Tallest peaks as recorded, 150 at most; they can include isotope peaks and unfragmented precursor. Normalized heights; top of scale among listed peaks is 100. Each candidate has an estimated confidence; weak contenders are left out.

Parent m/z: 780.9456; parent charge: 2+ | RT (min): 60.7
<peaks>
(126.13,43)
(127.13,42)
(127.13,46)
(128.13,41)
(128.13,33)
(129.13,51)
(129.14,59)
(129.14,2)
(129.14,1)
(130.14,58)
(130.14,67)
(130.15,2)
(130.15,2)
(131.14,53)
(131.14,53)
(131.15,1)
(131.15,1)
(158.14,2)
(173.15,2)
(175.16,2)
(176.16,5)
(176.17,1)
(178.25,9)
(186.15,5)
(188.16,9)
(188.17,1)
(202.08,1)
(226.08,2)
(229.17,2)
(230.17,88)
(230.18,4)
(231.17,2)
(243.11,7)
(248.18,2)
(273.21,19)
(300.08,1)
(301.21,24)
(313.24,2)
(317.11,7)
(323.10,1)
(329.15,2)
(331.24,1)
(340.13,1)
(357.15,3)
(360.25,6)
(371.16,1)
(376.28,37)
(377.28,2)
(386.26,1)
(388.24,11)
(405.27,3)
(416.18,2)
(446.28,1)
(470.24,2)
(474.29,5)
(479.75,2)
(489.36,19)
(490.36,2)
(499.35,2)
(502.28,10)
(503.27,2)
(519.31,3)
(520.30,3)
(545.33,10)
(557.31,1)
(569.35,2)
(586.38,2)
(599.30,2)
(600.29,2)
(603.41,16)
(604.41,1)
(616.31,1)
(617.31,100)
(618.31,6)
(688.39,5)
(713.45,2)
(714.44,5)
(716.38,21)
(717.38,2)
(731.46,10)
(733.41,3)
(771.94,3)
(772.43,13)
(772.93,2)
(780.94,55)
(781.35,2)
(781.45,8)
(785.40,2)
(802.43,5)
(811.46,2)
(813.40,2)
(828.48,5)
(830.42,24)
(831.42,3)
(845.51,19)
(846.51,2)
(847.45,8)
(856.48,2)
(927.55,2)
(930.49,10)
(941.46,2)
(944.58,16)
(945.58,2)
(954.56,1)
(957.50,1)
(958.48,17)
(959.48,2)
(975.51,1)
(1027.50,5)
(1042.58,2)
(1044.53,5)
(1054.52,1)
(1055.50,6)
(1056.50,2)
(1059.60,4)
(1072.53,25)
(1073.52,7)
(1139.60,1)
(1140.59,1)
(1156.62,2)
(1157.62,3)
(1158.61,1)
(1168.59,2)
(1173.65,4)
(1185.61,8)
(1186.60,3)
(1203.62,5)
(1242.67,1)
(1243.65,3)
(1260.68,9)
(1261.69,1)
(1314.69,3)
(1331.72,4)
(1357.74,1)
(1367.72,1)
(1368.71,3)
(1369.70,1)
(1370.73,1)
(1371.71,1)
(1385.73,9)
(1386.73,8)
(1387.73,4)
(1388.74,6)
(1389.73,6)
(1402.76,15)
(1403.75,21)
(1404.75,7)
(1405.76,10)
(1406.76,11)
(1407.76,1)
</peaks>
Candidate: (tmt)-ASNDVNQNLK(tmt), near certain
PTMs: a TMT 6/10/11-plex tag on the N-terminus and a TMT 6/10/11-plex tag on K10 | Theoretical neutral mass: 1559.8673 Da | Mass error: +6.0 ppm | Explained intensity: 83% | Backbone bonds with an ion: 9 of 9 | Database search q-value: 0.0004 | Species: Desulfitobacterium hafniense | Measured neutral mass: 1559.877 Da | Residues whose order the peaks leave open: none
Peak annotations: 376.28 y1, 489.36 y2, 603.41 y3, 731.46 y4, 845.51 y5, 944.58 y6, 1059.60 y7, 1173.65 y8, 1260.68 y9, 301.21 b1, 388.24 b2, 502.28 b3, 617.31 b4, 716.38 b5, 830.42 b6, 958.48 b7, 1072.53 b8, 1185.61 b9, 586.38 y3-NH3, 713.45 y4-H2O, 714.44 y4-NH3, 828.48 y5-NH3, 927.55 y6-NH3, 1042.58 y7-NH3, 1156.62 y8-NH3, 1242.67 y9-H2O, 1243.65 y9-NH3, 599.30 b4-H2O, 600.29 b4-NH3, 813.40 b6-NH3, 941.46 b7-NH3, 1054.52 b8-H2O, 1055.50 b8-NH3, 1168.59 b9-NH3, 273.21 a1, 360.25 a2, 474.29 a3, 688.39 a5, 802.43 a6, 930.49 a7, 1044.53 a8, 1157.62 a9, 771.94 p-H2O^2, 772.43 p-NH3^2, 780.94 p^2, 202.08 int. SN, 243.11 int. NQ, 317.11 int. SND, 329.15 int. NDV, 357.15 int. NQN, 416.18 int. SNDV, 470.24 int. NQNL, 230.17 whole tag, 126.13 reporter ion, 127.13 reporter ion, 127.13 reporter ion, 128.13 reporter ion, 128.13 reporter ion, 129.13 reporter ion, 129.14 reporter ion, 129.14 reporter ion, 129.14 reporter ion, 130.14 reporter ion, 130.14 reporter ion, 130.15 reporter ion, 130.15 reporter ion, 131.14 reporter ion, 131.14 reporter ion, 131.15 reporter ion, 131.15 reporter ion, 231.17 whole tag M+1, 377.28 y1 M+1, 490.36 y2 M+1, 604.41 y3 M+1, 618.31 b4 M+1, 717.38 b5 M+1, 772.93 p-NH3^2 M+1, 781.45 p^2 M+1, 846.51 y5 M+1, 945.58 y6 M+1, 959.48 b7 M+1, 1056.50 b8-NH3 M+1, 1158.61 a9 M+1, 1261.69 y9 M+1

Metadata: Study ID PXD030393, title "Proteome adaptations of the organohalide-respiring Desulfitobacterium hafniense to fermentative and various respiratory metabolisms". The specimen is from Desulfitobacterium hafniense DCB-2. Sample details: strain: DCB-2; material: cells; extract: OFF-Gel peptide fraction; fraction: 06. The digest was prepared with trypsin. The spectra come from Orbitrap Fusion Lumos, and fragmentation was by HCD.